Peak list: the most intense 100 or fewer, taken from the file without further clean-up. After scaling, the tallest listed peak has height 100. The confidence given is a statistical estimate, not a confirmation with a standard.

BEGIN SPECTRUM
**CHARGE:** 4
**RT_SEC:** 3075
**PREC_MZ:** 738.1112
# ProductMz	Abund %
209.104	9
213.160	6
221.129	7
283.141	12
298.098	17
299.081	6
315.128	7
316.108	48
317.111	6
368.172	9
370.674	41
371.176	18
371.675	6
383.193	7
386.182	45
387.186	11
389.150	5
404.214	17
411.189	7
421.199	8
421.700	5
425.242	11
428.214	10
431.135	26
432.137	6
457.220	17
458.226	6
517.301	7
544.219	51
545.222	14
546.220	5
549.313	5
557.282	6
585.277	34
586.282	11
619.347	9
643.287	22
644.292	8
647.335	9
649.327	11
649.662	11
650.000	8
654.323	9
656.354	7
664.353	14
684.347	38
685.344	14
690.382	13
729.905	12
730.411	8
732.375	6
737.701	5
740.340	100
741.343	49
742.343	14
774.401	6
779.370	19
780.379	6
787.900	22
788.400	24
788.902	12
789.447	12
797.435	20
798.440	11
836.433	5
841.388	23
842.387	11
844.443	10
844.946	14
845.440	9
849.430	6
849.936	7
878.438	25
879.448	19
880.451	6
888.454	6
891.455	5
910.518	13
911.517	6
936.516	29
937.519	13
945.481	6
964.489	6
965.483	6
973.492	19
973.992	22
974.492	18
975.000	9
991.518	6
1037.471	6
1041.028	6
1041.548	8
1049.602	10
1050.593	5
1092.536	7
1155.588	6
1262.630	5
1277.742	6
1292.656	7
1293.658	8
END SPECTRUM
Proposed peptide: TFHAQVIIMNHPGQISNGYTPVLDC[+57.0215]H 0.99
Modified residues: carbamidomethylation on C25 | Calculated mass: 2948.4062 Da | Precursor error: +3.2 ppm | Intensity explained: 73% | Neutral mass: 2948.416 Da | Cleavage: one end was not made by the enzyme
Marked peaks: 209.104 int HA, 213.160 int VI, 221.129 a2, 283.141 int PGQ, 298.098 y2-H2O, 316.108 y2, 317.111 y2 isotope, 368.172 b3-H2O, 370.674 y6++, 371.176 y6++ isotope, 371.675 y6++ 2nd isotope, 386.182 b3, 387.186 b3 isotope, 389.150 int LDC[+57.0215], 421.199 y7++, 421.700 y7++ isotope, 425.242 int PVLD, 431.135 y3, 432.137 y3 isotope, 457.220 b4, 458.226 b4 isotope, 544.219 y4, 545.222 y4 isotope, 546.220 y4 2nd isotope, 557.282 a5, 585.277 b5, 586.282 b5 isotope, 643.287 y5, 644.292 y5 isotope, 649.327 b18+++, 649.662 b18+++ isotope, 650.000 b18+++ 2nd isotope, 656.354 a6, 684.347 b6, 685.344 b6 isotope, 740.340 y6, 741.343 y6 isotope, 742.343 y6 2nd isotope, 787.900 b14++, 788.400 b14++ isotope, 788.902 b14++ 2nd isotope, 797.435 b7, 798.440 b7 isotope, 841.388 y7, 842.387 y7 isotope, 844.443 b15++, 844.946 b15++ isotope, 845.440 b15++ 2nd isotope, 910.518 b8, 911.517 b8 isotope, 964.489 b18-H2O++, 973.492 b18++, 973.992 b18++ isotope, 974.492 b18++ 2nd isotope, 975.000 b18++ 3rd isotope, 1041.548 b9, 1155.588 b10, 1292.656 b11, 1293.658 b11 isotope

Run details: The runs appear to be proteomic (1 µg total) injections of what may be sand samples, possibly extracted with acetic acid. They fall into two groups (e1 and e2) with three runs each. Proteolysis was carried out with trypsin. MS2 fragmentation method: HCD.